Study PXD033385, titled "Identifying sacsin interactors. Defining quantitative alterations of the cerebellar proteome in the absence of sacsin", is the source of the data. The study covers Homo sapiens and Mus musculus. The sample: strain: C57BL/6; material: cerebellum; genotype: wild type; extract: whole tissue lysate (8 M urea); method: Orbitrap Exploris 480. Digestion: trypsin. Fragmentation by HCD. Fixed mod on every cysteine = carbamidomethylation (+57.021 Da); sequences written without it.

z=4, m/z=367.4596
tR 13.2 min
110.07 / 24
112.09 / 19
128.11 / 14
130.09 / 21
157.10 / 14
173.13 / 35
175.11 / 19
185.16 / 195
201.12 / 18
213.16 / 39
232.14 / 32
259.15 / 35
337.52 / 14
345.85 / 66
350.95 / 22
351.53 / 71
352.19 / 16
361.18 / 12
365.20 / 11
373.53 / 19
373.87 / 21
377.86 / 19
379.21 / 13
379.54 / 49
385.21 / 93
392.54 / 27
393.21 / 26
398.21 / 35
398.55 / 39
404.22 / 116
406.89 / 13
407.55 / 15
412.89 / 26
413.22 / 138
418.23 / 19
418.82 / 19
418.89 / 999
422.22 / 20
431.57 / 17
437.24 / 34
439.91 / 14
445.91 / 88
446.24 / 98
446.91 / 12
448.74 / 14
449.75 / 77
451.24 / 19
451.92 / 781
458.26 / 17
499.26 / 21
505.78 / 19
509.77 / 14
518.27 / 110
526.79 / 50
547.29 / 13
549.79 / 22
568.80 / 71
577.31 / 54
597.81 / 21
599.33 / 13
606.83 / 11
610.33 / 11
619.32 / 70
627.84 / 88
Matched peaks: 418.89 (y10^3+), 451.92 (y11^3+), 185.16 (a2), 518.27 (y8-NH3^2+), 385.21 (y9^3+), 627.84 (y10^2+), 449.75 (y7-NH3^2+), 351.53 (y8^3+), 568.80 (y9-NH3^2+), 619.32 (y10-NH3^2+), 577.31 (y9^2+), 526.79 (y8^2+), 213.16 (b2), 173.13 (internal VT-CO), 259.15 (y4^2+), 232.14 (y2), 393.21 (y6-NH3^2+), 110.07 (imm H), 112.09 (imm R-NH3), 201.12 (internal VT), 431.57 (b11^3+), 458.26 (y7^2+), 361.18 (y3)
Peptide: IVTTHIREREGR (prob. 99%)
PTMs: none
Molecular formula: C61H107N23O19
Calculated mass: 1465.8114 Da
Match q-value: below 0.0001
Measured neutral mass: 1465.809 Da
Order not shown by the fragments: I6-E8